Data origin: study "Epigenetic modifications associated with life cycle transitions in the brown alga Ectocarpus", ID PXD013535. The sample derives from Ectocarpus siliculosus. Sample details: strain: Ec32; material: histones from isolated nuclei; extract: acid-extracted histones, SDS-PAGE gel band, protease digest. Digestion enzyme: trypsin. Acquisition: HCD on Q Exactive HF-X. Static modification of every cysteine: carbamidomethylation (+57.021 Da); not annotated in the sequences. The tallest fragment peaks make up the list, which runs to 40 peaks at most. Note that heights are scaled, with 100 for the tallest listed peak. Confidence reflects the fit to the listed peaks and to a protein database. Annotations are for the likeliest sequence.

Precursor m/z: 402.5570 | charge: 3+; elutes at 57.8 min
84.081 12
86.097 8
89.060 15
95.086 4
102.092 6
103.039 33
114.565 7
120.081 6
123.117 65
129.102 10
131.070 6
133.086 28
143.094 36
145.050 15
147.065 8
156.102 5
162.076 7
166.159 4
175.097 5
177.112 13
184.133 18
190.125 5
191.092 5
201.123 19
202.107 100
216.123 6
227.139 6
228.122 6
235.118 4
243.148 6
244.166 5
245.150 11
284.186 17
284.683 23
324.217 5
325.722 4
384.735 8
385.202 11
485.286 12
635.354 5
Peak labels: 84.081 (K-NH3 immonium), 86.097 (L/I immonium), 120.081 (F immonium), 129.102 (y1-H2O), 201.123 (a2), 227.139 (y2-NH3), 244.166 (y2), 635.354 (y5)
Proposed peptides: {"DLVDKPFFPK": 0.60}